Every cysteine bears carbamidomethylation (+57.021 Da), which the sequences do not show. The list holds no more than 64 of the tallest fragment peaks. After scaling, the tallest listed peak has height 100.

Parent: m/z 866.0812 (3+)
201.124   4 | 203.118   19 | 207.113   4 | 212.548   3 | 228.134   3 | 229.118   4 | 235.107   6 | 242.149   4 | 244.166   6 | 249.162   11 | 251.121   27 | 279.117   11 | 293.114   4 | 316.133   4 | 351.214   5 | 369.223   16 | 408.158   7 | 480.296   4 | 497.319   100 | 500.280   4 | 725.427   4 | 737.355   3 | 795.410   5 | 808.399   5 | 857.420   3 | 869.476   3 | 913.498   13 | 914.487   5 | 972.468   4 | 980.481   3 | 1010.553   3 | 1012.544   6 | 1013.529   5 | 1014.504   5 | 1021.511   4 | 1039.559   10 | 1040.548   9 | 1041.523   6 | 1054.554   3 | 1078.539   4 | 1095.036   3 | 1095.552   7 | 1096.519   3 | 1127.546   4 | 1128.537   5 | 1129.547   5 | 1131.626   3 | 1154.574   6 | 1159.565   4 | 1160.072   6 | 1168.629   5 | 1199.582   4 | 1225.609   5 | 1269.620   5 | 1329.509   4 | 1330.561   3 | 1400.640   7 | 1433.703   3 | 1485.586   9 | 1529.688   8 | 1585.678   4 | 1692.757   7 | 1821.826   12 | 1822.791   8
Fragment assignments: y4 = 497.319, y4++ = 249.162, y6 +LD = 725.427, y8 +GM = 913.498, y9 +V = 1012.544, y11 +GV = 1168.629, y18++ = 1013.529, y19++ +Y = 1095.036, y20++ +E = 1159.565, b2 +FM = 279.117, b3 +E = 408.158, b10 = 1329.509, b12 +VG = 1485.586, y4-NH3 = 480.296, a2 = 251.121, LD-CO internal = 201.124, LD internal = 229.118, EY internal = 293.114, PPR internal = 351.214, y20++ iso1 = 1160.072
Best match: FMEYEMDLTFVGVVGMLDPPRK and a sodium ion in place of a proton (+21.982 Da), position not fixed by the fragments
Probability: 40%
Could also be: none in contention
Precursor neutral mass: 2595.222 Da

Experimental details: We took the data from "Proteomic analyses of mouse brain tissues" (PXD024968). Organism of origin: Mus musculus. The digesting enzyme was trypsin. Instrument used: Q Exactive HF. Fragmentation used: HCD.